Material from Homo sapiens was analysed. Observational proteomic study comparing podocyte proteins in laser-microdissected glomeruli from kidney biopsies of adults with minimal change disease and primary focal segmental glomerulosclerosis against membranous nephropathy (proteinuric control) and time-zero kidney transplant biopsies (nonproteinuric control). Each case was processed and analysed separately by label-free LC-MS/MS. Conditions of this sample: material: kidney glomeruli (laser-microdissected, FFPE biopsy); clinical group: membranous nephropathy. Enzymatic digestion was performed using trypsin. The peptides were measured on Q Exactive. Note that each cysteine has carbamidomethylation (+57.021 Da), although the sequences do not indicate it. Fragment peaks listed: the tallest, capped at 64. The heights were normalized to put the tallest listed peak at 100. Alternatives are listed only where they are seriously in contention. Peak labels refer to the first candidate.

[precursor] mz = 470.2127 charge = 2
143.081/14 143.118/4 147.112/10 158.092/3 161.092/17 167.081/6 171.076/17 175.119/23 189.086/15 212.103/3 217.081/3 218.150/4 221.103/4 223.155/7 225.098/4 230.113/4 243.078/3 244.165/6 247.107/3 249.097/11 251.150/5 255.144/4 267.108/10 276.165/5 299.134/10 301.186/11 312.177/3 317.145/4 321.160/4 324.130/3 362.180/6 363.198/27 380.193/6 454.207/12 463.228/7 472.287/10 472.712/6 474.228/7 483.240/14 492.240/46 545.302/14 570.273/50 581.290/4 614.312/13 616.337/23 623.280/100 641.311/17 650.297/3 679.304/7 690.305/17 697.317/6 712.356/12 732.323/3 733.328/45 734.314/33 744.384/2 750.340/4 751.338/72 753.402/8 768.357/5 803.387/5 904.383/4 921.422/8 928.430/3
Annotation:
- y1, 175.119
- y2, 276.165
- y3, 363.198
- y4, 492.240
- y5, 623.280
- y6, 751.338
- b2, 189.086
- b3, 317.145
- y1-17, 158.092
- y4-18, 474.228
- y6-18, 733.328
- y6-17, 734.314
- b2-18, 171.076
- b3-18, 299.134
- a2, 161.092
- internal TQ-18, 212.103
- internal ES, 217.081
- internal TQ, 230.113
Peptide: STQMESTR, very strong, 99%
Modified residues: none
Formula: C35H62N12O16S
Error: -2.0 ppm
Intensity explained: 53%
Organism: Homo sapiens
Observed mass: 938.411 Da
Residues whose order the peaks leave open: S1-T2